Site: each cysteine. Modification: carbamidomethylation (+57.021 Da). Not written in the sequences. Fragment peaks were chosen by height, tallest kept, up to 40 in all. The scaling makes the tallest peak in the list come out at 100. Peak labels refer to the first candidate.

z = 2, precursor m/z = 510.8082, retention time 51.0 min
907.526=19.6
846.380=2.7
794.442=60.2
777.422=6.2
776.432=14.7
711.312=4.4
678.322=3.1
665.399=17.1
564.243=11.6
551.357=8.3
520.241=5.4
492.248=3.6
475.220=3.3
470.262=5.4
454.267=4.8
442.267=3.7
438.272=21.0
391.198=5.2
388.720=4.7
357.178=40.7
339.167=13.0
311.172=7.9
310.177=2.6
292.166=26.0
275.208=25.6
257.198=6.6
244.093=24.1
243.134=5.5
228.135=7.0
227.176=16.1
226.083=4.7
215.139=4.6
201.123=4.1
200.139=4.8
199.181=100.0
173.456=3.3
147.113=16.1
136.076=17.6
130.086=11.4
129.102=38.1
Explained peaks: a2 at 199.181, y6 at 794.442, internal IEN at 357.178, y1-H2O at 129.102, internal YK at 292.166, y2 at 275.208, internal EN at 244.093, y3 at 438.272, y7 at 907.526, imm. Y at 136.076, y5 at 665.399, b2 at 227.176, y1 at 147.113, y6-H2O at 776.432, internal IEN-H2O at 339.167, y1-NH3 at 130.086, y4 at 551.357, internal NL at 228.135, y2-H2O at 257.198, y6-NH3 at 777.422, internal IE at 243.134, b4 at 470.262, internal ENLY at 520.241, internal NLY at 391.198, internal NL-CO at 200.139, y7++ at 454.267, internal EN-H2O at 226.083, y6-H2O++ at 388.720, internal IE-CO at 215.139, a4 at 442.267
Peptide candidates:
1. LIENLYKK, 99%
Calculated mass: 1019.6015 Da | Error: +0.3 ppm | Bonds covered: 7 of 7 | Protein: Glucosamine-6-phosphate deaminase (nagB, Q8REG1) | Residues the ladder does not order: none

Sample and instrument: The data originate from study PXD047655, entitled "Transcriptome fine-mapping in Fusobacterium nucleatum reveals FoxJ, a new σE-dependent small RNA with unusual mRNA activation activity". Organism(s): Fusobacterium nucleatum subsp. nucleatum ATCC 23726. The sample: strain: ATCC 23726; material: cells; genome: NZ_CP028109.1. Digest: trypsin. MS/MS on Orbitrap Fusion, fragmentation by HCD.